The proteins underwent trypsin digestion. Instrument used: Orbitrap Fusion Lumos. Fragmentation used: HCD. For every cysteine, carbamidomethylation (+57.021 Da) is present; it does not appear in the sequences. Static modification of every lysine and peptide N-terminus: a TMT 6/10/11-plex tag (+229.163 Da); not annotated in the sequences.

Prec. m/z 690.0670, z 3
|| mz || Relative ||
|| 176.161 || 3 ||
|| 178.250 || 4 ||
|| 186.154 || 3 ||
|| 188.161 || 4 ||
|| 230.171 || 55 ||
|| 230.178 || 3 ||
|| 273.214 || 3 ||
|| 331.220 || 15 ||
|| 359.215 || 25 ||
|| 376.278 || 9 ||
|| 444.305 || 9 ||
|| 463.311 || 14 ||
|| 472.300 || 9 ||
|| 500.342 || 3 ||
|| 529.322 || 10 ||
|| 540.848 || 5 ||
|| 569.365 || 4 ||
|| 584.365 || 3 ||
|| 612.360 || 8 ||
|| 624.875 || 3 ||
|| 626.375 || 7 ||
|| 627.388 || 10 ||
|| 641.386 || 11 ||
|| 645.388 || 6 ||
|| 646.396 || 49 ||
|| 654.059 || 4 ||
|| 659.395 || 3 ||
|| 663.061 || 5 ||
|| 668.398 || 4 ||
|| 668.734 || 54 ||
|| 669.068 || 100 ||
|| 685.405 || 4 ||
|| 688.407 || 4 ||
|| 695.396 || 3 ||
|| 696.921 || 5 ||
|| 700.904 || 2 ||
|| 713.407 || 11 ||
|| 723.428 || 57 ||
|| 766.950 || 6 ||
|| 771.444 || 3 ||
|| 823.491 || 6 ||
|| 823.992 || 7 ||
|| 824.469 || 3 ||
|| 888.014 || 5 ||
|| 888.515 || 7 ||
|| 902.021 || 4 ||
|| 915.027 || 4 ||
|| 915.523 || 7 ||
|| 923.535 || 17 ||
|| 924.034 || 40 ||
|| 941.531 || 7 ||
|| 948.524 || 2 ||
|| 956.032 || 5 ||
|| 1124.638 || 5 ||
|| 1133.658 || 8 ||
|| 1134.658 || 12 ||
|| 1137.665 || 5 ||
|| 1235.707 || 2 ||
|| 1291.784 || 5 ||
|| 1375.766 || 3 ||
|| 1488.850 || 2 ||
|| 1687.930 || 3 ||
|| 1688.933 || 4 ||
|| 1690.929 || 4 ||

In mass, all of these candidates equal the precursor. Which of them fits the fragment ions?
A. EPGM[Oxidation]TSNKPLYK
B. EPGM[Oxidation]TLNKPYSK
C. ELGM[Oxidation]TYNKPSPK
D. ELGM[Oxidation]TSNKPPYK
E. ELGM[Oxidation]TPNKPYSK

E, sequence ELGM[Oxidation]TPNKPYSK. For the b and y ions, the match counts are 2 for A, 6 for B, 7 for C, 7 for D and 11 for E.

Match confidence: confident
Peaks accounted for: 669.068: precursor-64^3+i | 723.428: y4 | 230.171: intact tag | 668.734: precursor-64^3 | 646.396: y7^2 | 359.215: b1 | 331.220: a1 | 463.311: y2 | 713.407: b5-64 | 529.322: b3 | 472.300: b2 | 444.305: a2 | 376.278: y1 | 612.360: b4-64 | 626.375: y3 | 540.848: y5^2 | 1291.784: y7 | 696.921: y8^2 | 569.365: internal PNK | 688.407: y8-17^2